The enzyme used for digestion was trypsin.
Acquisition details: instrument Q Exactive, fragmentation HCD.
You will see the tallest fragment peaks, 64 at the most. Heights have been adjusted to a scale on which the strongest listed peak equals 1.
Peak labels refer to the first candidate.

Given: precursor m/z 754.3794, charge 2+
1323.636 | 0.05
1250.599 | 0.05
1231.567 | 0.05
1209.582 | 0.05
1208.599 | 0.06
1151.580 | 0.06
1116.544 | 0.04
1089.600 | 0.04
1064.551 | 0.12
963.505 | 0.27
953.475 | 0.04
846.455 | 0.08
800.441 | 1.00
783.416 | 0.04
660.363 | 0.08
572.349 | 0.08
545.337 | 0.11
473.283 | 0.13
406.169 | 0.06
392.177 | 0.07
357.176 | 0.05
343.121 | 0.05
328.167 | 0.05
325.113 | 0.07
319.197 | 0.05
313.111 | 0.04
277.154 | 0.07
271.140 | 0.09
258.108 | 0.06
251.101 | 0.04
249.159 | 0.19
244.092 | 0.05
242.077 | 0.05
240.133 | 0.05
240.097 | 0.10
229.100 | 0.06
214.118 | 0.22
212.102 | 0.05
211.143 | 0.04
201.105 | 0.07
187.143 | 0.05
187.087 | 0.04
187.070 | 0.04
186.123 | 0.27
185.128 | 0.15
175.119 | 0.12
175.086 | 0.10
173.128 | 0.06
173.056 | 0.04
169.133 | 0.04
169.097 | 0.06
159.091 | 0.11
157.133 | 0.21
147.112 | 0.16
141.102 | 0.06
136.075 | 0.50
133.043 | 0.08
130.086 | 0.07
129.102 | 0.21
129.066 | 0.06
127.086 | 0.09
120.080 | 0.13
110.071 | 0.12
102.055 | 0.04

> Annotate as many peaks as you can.
y1	175.12
y4	473.28
y5	572.35
y7	800.44
y8	963.51
y9	1064.55
y10	1151.58
y11	1208.60
y12	1323.64
b2	185.13
b4	357.18
y7-17	783.42
a2	157.13
internal DG	173.06
internal AD	187.07
internal PM-28	201.11
internal PM	229.10
internal ADG	244.09
internal PMV	328.17
Y immonium	136.08

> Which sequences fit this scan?
LADGSTYPMVGQLR, very strong, 99%

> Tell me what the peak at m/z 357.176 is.
The peak at m/z 357.176 comes from b4, that is, the first 4 residues (LADG), charge 1+.

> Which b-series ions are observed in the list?
b2 and b4.

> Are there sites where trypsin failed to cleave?
None present.

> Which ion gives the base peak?
The peak at m/z 800.441 belongs to y7, i.e. the last 7 residues (PMVGQLR), charge 1+.